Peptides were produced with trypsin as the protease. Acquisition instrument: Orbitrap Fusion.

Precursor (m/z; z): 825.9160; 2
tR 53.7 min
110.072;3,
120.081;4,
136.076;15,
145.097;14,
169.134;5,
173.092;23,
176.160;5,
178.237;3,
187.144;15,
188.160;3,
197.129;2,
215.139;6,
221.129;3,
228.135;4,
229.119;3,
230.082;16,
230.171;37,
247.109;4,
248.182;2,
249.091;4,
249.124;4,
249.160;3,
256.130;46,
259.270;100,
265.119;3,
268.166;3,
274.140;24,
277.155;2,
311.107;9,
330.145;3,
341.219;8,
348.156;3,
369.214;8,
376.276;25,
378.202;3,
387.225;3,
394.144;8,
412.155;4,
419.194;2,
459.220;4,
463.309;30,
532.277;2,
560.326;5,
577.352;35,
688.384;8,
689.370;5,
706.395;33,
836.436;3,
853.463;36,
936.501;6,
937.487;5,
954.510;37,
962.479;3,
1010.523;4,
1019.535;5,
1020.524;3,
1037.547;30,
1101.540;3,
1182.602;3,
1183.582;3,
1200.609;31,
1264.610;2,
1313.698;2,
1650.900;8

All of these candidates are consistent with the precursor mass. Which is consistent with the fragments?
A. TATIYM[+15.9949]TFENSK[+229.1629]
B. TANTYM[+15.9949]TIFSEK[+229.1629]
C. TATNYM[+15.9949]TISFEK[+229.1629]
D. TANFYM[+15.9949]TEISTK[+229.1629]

Selected: A, TATIYM[+15.9949]TFENSK[+229.1629].

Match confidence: 99%
Ion assignments: immonium F = 120.081, immonium Y = 136.076, a2 = 145.097, b2 = 173.092, TI-CO internal = 187.144, TI-H2O internal = 197.129, TI internal = 215.139, TF-CO internal = 221.129, intact tag = 230.171, M[+15.9949]T internal = 249.091, TF internal = 249.124, IY-CO internal = 249.160, b3-H2O = 256.130, b3 = 274.140, IY internal = 277.155, YM[+15.9949] internal = 311.107, b4-H2O = 369.214, y1 = 376.276, TIY internal = 378.202, b4 = 387.225, YM[+15.9949]T-H2O internal = 394.144, YM[+15.9949]T internal = 412.155, y2 = 463.309, b5-H2O = 532.277, y3-NH3 = 560.326, y3 = 577.352, y4-H2O = 688.384, y4-NH3 = 689.370, y4 = 706.395, y5-NH3 = 836.436, y5 = 853.463, y6-H2O = 936.501, y6-NH3 = 937.487, y6 = 954.510, y7-CH4SO = 1037.547, y7 = 1101.540, y8-CH4SO = 1200.609, y8 = 1264.610, y9-CH4SO = 1313.698